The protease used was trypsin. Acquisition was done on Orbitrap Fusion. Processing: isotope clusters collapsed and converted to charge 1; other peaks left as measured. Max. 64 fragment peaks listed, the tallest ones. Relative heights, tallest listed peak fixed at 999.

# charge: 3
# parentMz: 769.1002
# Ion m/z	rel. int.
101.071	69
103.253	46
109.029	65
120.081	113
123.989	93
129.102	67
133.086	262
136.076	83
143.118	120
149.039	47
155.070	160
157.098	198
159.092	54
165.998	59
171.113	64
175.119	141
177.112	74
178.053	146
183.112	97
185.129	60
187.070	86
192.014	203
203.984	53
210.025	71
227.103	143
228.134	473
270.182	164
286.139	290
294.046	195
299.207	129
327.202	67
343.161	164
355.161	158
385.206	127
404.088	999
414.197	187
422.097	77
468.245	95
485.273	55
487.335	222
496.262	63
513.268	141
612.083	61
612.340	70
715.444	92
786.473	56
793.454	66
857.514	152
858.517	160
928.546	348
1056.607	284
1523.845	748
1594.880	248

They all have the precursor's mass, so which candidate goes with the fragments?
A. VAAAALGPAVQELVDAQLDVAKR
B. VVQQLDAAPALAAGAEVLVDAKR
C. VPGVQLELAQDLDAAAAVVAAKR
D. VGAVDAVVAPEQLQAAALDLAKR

D fits best.

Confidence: high
Assigned peaks:
  1523.845 y14
  228.134 b3
  928.546 y9
  286.139 int(AVD)
  1056.607 y10
  1594.880 y15
  487.335 y4
  157.098 b2
  270.182 int(AVV)
  343.161 int(GAVD)
  858.517 y8 isotope
  355.161 int(PEQ)
  857.514 y8
  175.119 y1
  513.268 b6
  299.207 a4
  385.206 int(VDAV)
  468.245 int(PEQL)
  715.444 y6
  612.340 b7
  101.071 immonium Q
  327.202 b4
  129.102 a2
  786.473 y7
  485.273 a6